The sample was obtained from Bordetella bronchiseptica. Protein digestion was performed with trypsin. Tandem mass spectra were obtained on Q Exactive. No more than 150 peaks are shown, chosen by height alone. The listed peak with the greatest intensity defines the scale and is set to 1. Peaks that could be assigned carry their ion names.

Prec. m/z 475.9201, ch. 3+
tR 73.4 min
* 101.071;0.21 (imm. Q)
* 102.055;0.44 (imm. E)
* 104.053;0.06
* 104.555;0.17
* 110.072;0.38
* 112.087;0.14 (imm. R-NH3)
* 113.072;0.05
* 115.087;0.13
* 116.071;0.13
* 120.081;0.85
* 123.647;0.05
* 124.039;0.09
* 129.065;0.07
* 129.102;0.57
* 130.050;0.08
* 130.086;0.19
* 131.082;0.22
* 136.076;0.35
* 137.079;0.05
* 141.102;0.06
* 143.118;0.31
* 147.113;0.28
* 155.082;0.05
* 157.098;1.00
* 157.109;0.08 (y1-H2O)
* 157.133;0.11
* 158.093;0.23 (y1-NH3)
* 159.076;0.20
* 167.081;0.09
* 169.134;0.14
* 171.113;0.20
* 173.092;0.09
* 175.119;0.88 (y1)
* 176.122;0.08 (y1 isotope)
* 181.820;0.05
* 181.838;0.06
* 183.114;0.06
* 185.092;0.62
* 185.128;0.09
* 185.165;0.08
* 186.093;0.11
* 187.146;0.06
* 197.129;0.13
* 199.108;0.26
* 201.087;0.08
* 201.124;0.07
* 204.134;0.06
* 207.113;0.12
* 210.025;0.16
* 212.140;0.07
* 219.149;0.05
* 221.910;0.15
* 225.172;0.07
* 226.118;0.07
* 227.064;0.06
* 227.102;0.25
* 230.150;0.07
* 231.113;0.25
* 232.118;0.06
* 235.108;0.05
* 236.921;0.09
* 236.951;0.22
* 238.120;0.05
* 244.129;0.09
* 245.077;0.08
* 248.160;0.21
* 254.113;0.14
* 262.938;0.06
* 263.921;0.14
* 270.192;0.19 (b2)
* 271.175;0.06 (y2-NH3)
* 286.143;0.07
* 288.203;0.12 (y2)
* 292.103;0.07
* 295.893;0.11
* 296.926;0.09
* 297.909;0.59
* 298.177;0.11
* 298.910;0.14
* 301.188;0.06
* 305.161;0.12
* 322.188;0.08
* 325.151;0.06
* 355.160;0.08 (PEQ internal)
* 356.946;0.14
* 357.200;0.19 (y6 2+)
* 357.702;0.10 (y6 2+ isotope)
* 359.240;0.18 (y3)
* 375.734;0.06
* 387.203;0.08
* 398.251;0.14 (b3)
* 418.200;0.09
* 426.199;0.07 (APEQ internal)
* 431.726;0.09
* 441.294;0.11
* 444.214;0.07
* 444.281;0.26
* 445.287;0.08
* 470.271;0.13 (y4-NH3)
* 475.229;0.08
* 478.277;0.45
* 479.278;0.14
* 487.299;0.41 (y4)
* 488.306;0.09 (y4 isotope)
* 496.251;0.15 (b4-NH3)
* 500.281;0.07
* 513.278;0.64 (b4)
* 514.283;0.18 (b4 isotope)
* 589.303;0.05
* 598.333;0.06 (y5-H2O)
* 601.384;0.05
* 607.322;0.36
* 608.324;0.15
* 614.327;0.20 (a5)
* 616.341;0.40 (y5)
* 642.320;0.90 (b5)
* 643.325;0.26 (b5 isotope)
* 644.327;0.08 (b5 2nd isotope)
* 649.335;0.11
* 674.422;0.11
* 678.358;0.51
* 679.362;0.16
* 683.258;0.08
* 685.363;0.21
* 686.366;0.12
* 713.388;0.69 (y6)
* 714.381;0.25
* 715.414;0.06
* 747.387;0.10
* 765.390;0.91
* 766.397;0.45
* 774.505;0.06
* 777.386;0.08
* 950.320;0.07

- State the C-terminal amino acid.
  R = arginine.

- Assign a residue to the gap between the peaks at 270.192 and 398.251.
  The match is glutamine (Q): gap 128.059, residue mass 128.059.

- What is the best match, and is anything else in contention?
  RLQDEAPEQALR, probability 99%

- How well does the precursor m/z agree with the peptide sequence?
  Calculated m/z: 475.9197; error: +0.9 ppm.